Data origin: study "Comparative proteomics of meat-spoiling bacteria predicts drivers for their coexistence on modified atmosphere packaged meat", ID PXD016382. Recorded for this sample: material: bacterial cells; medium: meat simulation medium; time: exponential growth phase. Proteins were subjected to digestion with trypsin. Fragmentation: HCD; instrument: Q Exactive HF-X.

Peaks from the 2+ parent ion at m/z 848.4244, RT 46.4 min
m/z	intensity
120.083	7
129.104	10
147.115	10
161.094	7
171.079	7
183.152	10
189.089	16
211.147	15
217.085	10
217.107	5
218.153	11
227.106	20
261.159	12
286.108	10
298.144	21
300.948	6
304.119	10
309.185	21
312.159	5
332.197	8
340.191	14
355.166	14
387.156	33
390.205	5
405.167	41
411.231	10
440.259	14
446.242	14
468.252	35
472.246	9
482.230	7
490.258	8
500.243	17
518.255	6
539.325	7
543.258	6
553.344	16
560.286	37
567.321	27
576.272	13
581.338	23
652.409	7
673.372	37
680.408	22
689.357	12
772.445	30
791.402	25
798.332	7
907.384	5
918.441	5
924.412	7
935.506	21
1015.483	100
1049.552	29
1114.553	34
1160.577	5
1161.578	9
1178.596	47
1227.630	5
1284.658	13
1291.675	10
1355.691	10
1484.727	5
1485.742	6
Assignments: 147.12 [y1] | 261.16 [y2] | 332.20 [y3] | 446.24 [y4] | 560.29 [y5] | 673.37 [y6] | 772.45 [y7] | 935.51 [y8] | 468.25 [y8(2+)] | 1049.55 [y9] | 1178.60 [y10] | 1291.68 [y11] | 189.09 [b2] | 304.12 [b3] | 405.17 [b4] | 518.26 [b5] | 924.41 [b8] | 129.10 [y1-H2O] | 543.26 [y5-NH3] | 1160.58 [y10-H2O] | 1161.58 [y10-NH3] | 171.08 [b2-H2O] | 286.11 [b3-H2O] | 387.16 [b4-H2O] | 500.24 [b5-H2O] | 907.38 [b8-NH3] | 161.09 [a2] | 490.26 [a5] | 217.09 [int(TD)]
Putative peptide: STDTIENYVINNANK
How sure: near certain, 99%
Modified residues: none
Formula: C71H114N20O28
Theoretical neutral mass: 1694.8111 Da
Precursor error: +13.6 ppm
Intensity explained: 48%
Cleavages seen: 13 of 14
Taxon: Carnobacterium divergens
Residues whose order the peaks leave open: S1-T2
Probably mixed in: IPEAGIVPNDLGEGDAK (2+), giving 211.15 [b2] | 218.15 [y2] | 340.19 [b3] | 390.21 [y4] | 411.23 [b4] | 576.27 [y6] | 581.34 [b6] | 680.41 [b7] | 689.36 [y7] | 1015.48 [y10] | 1114.55 [y11] | 1227.63 [y12] | 1284.66 [y13] | 1355.69 [y14]